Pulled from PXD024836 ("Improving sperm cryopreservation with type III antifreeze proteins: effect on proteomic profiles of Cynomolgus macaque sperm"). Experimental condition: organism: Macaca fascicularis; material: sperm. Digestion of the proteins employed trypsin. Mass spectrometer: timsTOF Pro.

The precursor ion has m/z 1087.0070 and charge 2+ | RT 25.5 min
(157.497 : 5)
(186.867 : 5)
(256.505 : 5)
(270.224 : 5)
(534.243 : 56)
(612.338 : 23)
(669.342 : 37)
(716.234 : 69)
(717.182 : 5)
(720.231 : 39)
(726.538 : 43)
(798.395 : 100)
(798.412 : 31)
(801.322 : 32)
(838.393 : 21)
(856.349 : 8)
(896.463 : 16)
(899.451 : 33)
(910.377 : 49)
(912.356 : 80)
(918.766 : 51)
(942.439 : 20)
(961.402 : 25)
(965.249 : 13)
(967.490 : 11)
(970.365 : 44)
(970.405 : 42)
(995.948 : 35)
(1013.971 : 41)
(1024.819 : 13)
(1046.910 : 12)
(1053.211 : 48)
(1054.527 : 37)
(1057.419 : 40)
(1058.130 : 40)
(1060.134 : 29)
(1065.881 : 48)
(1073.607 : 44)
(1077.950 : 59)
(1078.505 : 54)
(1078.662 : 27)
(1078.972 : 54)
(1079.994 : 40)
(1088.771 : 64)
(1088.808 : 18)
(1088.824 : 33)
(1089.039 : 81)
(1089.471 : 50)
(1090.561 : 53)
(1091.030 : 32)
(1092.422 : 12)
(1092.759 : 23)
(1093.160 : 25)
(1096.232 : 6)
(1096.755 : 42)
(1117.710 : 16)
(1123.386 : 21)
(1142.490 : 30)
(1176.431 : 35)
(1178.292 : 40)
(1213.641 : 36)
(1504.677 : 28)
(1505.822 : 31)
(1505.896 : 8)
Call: ALSDDEQGGSVFAVQSHGVNR
Confidence: 60%
Competing matches: nothing close
Ion assignments: 1078.505 [precursor-NH3++], 669.342 [y6], 1213.641 [y11], 1504.677 [b15], 942.439 [y18-H2O++], 896.463 [y8], 967.490 [y9]